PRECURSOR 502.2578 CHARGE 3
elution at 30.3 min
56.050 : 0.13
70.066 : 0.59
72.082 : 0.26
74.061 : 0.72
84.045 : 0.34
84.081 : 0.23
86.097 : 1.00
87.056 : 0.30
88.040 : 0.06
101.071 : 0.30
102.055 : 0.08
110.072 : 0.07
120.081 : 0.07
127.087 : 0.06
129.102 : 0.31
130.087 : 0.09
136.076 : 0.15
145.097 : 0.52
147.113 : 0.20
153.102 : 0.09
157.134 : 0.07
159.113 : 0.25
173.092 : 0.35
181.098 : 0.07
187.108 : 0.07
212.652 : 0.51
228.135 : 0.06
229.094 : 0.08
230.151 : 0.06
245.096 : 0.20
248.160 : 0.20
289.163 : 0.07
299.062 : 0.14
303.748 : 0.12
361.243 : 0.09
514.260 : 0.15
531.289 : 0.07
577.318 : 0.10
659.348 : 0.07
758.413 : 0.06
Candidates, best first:
  TAINNATNQTDITK | 90%
Modified residues: none
Elemental formula: C61H105N19O25
Calculated mass: 1503.7529 Da
Precursor mass error: -0.9 ppm
Share of listed intensity explained: 63%
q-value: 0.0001
Taxon: Fructobacillus tropaeoli
Peak annotations:
| m/z | ion |
|---|---|
| 74.06 | y1^2 |
| 84.05 | immonium Q-NH3 |
| 84.08 | immonium K-NH3 |
| 86.10 | immonium L/I |
| 87.06 | immonium N |
| 88.04 | immonium D |
| 101.07 | immonium Q |
| 129.10 | y1-H2O |
| 130.09 | y1-NH3 |
| 145.10 | a2 |
| 147.11 | y1 |
| 173.09 | b2 |
| 228.14 | int(IN) |
| 229.09 | int(NN) |
| 230.15 | y2-H2O |
| 248.16 | y2 |
| 289.16 | y5^2 |
| 361.24 | y3 |
| 514.26 | b5 |
| 577.32 | y5 |

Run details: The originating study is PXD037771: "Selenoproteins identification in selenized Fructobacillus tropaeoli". Source species: Fructobacillus tropaeoli. Cell-free extract separated by SEC (Superdex 200) with ICP-MS detection of Se; main peak collected, reduced (DTT), alkylated (iodoacetamide), trypsin digested on filter; nanoLC C18 90 min gradient, Q Exactive HF MS/MS. Sample conditions: strain: CRL 2034; material: cell-free extract; medium: MRSf; time: 24 h growth; extract: size-exclusion chromatography selenium peak fraction, trypsin digest. Enzyme used for proteolysis: trypsin. The spectra come from Q Exactive HF, and fragmentation was by HCD.